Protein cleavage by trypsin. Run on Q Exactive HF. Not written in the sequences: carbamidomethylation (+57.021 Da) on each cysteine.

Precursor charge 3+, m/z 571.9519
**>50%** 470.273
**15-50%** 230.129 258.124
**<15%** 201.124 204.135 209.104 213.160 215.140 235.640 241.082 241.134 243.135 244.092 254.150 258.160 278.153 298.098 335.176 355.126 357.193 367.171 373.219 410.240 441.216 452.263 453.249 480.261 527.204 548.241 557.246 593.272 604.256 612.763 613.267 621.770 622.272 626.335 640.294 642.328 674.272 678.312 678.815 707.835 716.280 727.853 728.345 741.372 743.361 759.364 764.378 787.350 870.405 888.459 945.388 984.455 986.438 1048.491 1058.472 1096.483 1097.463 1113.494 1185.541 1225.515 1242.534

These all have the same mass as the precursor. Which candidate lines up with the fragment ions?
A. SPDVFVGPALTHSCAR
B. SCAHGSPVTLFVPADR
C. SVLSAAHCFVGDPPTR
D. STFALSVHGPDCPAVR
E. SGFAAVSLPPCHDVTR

(C)
b and y ions with a match: 0 for A, 0 for B, 10 for C, 0 for D and 1 for E.

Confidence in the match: 99%
Ion assignments:
m/z 470.273: y4
m/z 1048.491: y9
m/z 452.263: y4-H2O
m/z 453.249: y4-NH3
m/z 642.328: y6
m/z 373.219: y3
m/z 258.160: y2-H2O
m/z 367.171: internal-SAAH
m/z 888.459: y8
m/z 593.272: y10++
m/z 764.378: y14++
m/z 707.835: y13++
m/z 235.640: y4++
m/z 1185.541: y10